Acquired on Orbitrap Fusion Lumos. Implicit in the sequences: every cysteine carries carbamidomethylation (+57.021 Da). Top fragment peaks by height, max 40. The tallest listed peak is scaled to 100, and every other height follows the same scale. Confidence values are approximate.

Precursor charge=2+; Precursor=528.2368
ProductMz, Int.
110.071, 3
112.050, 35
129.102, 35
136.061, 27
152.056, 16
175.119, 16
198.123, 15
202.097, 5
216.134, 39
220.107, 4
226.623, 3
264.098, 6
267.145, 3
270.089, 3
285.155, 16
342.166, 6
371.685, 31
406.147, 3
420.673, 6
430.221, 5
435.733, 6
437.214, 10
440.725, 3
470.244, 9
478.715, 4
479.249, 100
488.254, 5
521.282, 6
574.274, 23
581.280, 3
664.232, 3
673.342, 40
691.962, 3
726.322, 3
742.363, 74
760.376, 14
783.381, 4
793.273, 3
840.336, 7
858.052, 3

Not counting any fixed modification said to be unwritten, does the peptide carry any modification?
Yes, the following: phosphorylation on S3.

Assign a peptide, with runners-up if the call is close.
- SKS[+79.9663]VHFDR (99%)

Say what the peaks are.
ion	m/z
imm. H	110.07
y1+	175.12
b2-H2O+	198.12
b2+	216.13
b3-H3PO4+	285.16
y6-H3PO4++	371.69
y6++	420.67
y7-H3PO4++	435.73
y3+	437.21
p-H3PO4++	479.25
b5-H3PO4+	521.28
y4+	574.27
y5+	673.34
y6-H3PO4+	742.36
b7-H3PO4+	783.38
y6+	840.34

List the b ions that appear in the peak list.
b2.

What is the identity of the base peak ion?
Peak m/z 479.249 -> p-H3PO4++: the whole peptide after loss of phosphoric acid.